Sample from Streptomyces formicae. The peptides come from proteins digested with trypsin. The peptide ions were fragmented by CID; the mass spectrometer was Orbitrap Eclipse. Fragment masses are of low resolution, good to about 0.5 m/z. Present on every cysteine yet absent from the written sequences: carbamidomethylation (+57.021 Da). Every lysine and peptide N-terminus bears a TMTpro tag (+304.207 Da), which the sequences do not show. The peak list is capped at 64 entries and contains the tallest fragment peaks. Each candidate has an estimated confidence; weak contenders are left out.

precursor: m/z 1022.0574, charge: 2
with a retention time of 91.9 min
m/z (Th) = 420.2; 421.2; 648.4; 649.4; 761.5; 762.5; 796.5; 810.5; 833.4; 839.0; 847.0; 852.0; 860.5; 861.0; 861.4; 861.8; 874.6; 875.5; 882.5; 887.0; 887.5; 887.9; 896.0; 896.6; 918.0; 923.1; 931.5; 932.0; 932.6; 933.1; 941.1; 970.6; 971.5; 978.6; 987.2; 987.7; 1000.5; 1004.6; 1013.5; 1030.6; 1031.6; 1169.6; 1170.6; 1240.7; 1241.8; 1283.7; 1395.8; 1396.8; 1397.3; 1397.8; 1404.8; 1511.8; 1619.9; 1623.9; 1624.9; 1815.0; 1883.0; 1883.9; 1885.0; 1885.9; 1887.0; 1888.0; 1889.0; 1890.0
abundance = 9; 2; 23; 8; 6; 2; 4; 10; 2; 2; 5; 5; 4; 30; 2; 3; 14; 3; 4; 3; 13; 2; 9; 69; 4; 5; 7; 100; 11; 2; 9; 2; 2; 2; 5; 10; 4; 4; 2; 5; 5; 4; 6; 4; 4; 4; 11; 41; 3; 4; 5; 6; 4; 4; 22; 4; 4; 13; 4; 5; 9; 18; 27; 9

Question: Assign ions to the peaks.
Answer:
1169.6 → y10
1395.8 → y12 +LL
1623.9 → y14 +LD
420.2 → b1 +D
648.4 → b3 +LD
761.5 → b4 +L
874.6 → b5 +L
1030.6 → b6 +R
1240.7 → b8 +PI
861.0 → b12^2+
896.0 → b13^2+ +A
932.0 → b14^2+ +A
421.2 → b1 isotope
649.4 → b3 isotope
762.5 → b4 isotope
875.5 → b5 isotope

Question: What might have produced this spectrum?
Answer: DLDLLRPIYSQTAAY (confidence 0.99)

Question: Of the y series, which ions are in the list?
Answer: y10, y12 and y14.

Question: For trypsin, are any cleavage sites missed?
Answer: Missed cleavages: none.

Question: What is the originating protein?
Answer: S-adenosylmethionine synthase (metK, A0A291Q450), residues 361 to 375.